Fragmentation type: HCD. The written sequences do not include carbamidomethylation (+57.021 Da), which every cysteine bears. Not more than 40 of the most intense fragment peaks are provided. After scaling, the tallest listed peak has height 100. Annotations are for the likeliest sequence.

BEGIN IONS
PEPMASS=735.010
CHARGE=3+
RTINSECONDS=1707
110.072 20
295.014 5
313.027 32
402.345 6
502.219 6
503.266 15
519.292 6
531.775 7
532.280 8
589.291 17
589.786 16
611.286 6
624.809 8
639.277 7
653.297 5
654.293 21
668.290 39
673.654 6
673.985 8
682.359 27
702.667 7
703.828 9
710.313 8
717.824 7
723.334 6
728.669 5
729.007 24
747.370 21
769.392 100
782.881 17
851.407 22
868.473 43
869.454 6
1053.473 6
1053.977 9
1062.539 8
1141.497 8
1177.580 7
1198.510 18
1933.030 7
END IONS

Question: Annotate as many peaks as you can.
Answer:
519.292 → y5
682.359 → y6
769.392 → y7
868.473 → y8
503.266 → y9(2+)
1062.539 → y10
531.775 → y10(2+)
1177.580 → y11
589.291 → y11(2+)
624.809 → y12(2+)
747.370 → y15(2+)
782.881 → y16(2+)
851.407 → y17(2+)
673.654 → y20(3+)
1053.473 → y21(2+)
702.667 → y21(3+)
502.219 → b5
639.277 → b6
710.313 → b7
1141.497 → b12
1198.510 → b13
668.290 → b14(2+)
717.824 → b15(2+)
611.286 → a6
729.007 → p-H2O(3+)
110.072 → immonium H
532.280 → y10(2+) isotope
673.985 → y20(3+) isotope
1053.977 → y21(2+) isotope

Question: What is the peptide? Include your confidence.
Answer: PSSTEHASASAN[Deamidated]GHVSYSAVSR
Chance of being right: 99%